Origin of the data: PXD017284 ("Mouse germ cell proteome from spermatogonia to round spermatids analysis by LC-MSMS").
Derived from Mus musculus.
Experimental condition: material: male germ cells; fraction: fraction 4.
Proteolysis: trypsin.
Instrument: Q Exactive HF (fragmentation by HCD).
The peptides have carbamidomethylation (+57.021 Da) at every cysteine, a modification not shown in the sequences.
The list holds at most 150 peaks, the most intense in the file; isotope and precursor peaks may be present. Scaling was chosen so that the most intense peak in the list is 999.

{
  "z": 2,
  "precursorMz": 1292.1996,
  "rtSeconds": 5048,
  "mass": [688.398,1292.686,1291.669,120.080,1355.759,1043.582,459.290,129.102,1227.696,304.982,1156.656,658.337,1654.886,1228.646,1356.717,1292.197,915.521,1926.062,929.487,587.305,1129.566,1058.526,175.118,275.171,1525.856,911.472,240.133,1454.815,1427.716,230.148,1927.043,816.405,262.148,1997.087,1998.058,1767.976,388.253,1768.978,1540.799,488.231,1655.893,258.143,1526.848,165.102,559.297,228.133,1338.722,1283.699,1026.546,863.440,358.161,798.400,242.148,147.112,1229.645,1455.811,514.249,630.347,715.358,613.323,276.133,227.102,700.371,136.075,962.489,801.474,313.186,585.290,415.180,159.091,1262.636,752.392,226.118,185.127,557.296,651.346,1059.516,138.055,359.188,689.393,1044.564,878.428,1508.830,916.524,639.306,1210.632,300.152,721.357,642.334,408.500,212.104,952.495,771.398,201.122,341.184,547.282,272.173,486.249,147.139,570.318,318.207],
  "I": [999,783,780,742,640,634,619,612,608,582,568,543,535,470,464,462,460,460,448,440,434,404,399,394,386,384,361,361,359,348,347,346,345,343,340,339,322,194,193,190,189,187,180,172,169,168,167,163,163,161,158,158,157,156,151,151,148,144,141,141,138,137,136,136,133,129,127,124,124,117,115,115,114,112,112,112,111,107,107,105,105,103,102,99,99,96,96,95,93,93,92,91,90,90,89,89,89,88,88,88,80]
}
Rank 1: TKEEVAGTLEAVQAIQNITQALQK (near certain, 99%)
Elemental formula: C111H191N31O39 | Calculated mass: 2582.3915 Da | Mass error: -2.7 ppm | Explained intensity: 66% | Cleavages seen: 22 of 23 | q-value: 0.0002 | Organism: Mus musculus | Order not fixed by the main ion series: T1-K2
Assignments: 129.102 y1-H2O+, 147.112 y1+, 185.127 internal AI, 228.133 internal VQ, 230.148 b2+, 242.148 internal IQ, 258.143 y2-NH3+, 275.171 y2+, 300.152 internal EVA, 313.186 internal QAI, 341.184 b3-H2O+, 358.161 internal EEV, 359.188 b3+, 388.253 y3+, 459.290 y4+, 486.249 internal KEEV, 488.231 b4+, 570.318 y5-NH3+, 587.305 b5+, 658.337 b6+, 688.398 y6+, 715.358 b7+, 798.400 b8-H2O+, 801.474 y7+, 816.405 b8+, 911.472 b9-H2O+, 915.521 y8+, 916.524 y8+ iso1, 929.487 b9+, 1026.546 y9-NH3+, 1043.582 y9+, 1058.526 b10+, 1129.566 b11+, 1156.656 y10+, 1210.632 b12-H2O+, 1227.696 y11+, 1228.646 b12+, 1229.645 b12+ iso1, 1283.699 precursor-NH3++, 1292.197 precursor++, 1338.722 y12-NH3+, 1355.759 y12+, 1356.717 b13+, 1427.716 b14+, 1454.815 y13+, 1455.811 y13+ iso1, 1508.830 y14-NH3+, 1525.856 y14+, 1526.848 y14+ iso1, 1540.799 b15+, 1654.886 y15+, 1655.893 y15+ iso1, 1767.976 y16+, 1768.978 y16+ iso1, 1926.062 y18+, 1997.087 b19+